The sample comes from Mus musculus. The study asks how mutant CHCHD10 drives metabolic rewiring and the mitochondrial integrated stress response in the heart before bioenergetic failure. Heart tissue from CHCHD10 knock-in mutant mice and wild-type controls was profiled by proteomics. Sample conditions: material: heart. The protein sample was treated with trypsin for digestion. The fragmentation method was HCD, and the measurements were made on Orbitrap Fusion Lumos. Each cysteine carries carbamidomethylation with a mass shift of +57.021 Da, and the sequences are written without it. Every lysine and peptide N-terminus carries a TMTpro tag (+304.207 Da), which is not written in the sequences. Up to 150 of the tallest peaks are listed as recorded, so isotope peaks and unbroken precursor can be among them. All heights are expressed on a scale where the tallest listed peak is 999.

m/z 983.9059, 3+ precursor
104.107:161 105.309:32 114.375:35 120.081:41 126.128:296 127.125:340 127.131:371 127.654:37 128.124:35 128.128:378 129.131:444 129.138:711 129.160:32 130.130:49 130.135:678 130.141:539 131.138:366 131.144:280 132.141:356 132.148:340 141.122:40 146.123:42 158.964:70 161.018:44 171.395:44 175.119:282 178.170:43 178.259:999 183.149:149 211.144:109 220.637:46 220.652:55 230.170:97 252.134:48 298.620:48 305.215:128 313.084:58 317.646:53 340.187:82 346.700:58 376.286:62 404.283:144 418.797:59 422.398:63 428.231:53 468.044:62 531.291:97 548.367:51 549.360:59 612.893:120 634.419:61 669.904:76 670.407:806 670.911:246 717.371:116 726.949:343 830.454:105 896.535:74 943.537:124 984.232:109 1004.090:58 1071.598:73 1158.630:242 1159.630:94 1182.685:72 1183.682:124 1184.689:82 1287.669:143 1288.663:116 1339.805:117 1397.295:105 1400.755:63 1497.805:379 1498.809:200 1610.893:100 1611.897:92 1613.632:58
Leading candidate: VKTSTVDLPIESQLLWQLDR
Reliability: confident
Modifications: only the fixed ones | Elemental formula: C121[13C]14H223N29[15N]4O39 | Calculated monoisotopic mass: 2948.6832 Da | Matched intensity: 77% | Order taken from the database: T3-V6, Q17-D19
Peak annotations: reporter ion (126.128), reporter ion (127.125), reporter ion (127.131), reporter ion (128.124), reporter ion (128.128), reporter ion (129.131), reporter ion (129.138), reporter ion (130.130), reporter ion (130.135), reporter ion (130.141), reporter ion (131.138), reporter ion (131.144), reporter ion (132.141), reporter ion (132.148), y1 (175.119), LP-CO internal (183.149), LP internal (211.144), cleaved tag (305.215), PIE internal (340.187), a1 (376.286), b1 (404.283), b2++ (418.797), LWQ internal (428.231), y4 (531.291), b6++ (612.893), b7++ (670.407), b7++ M+1 (670.911), y5 (717.371), b8++ (726.949), y6 (830.454), b11++ (896.535), y7 (943.537), b13++ (1004.090), y8 (1071.598), y9 (1158.630), y9 M+1 (1159.630), y10 (1287.669), y10 M+1 (1288.663), b7 (1339.805), y11 (1400.755), y12 (1497.805), y12 M+1 (1498.809), y13 (1610.893), y13 M+1 (1611.897)